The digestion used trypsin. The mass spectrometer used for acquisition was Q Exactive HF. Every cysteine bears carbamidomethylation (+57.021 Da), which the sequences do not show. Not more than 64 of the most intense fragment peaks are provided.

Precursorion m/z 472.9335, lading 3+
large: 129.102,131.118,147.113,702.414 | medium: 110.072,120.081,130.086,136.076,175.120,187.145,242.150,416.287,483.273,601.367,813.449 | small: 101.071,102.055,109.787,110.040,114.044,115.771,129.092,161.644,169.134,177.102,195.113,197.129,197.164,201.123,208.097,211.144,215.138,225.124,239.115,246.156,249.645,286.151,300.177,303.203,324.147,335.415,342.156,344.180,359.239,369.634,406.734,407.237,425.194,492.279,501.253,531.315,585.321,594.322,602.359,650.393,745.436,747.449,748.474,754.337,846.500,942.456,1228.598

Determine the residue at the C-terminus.
Lysine, i.e. K.

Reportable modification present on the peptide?
Negative.

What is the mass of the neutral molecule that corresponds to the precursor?
1415.779 Da, i.e. (m/z − 1.00728) × 3.

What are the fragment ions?
147.113 (y1 +K), 303.203 (y3 +GV), 416.287 (y4 +I), 531.315 (y5 +D), 745.436 (y7 +TI), 846.500 (y8 +T), 492.279 (y9++ +H), 594.322 (y11++ +GF), 286.151 (b5++), 501.253 (b9++), 129.102 (y1-H2O), 130.086 (y1-NH3), 483.273 (y9-H2O++), 585.321 (y11-H2O++), 342.156 (int GFH), 110.072 (imm H), 120.081 (imm F)

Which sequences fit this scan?
TKGFHTTIDIGVK
How sure: 99%
Alternative assignments: nothing close

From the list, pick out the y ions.
y1, y3, y4, y5, y7, y8, y9 and y11.

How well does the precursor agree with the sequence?
Expected m/z 472.9330; deviation +1.0 ppm.

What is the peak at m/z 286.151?
The ion observed at m/z 286.151 is b5++. It represents the first 5 residues (TKGFH), charge 2+.

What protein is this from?
Calponin-3 (CNN3, Q15417), residues 131 to 143.